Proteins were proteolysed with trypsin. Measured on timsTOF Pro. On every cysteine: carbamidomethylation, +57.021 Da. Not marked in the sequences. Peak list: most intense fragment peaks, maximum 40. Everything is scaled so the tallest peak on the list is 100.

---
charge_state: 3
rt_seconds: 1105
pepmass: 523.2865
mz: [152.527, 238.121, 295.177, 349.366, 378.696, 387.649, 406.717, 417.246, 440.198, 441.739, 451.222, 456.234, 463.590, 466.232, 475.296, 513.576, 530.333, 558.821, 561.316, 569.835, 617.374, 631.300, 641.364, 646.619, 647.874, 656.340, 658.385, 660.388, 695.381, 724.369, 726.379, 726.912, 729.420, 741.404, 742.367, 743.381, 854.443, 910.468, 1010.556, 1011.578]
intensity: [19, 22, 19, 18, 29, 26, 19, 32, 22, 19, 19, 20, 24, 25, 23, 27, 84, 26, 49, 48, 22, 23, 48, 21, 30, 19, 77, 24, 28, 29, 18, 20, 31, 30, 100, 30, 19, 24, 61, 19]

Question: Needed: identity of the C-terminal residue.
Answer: Arginine, symbol R.

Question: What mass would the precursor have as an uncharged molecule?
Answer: The expression (m/z − 1.00728) × 3 evaluates to 1566.838 Da.

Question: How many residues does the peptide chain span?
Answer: Its length is 15 residues.

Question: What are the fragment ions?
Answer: 417.246 y(3) +ELR | 530.333 y(4) +L | 658.385 y(5) +Q | 729.420 y(6) +A | 1010.556 y(9) +PSP | 569.835 y(10)(2+) +K | 647.874 y(12)(2+) +GV | 742.367 b(8) | 910.468 b(10) +PA | 641.364 y(5)-17 | 561.316 y(10)-17(2+)

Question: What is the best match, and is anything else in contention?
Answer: SGEGVKPSPAQLELR, 99%

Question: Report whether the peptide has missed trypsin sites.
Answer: Zero.

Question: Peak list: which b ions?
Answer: b8 and b10.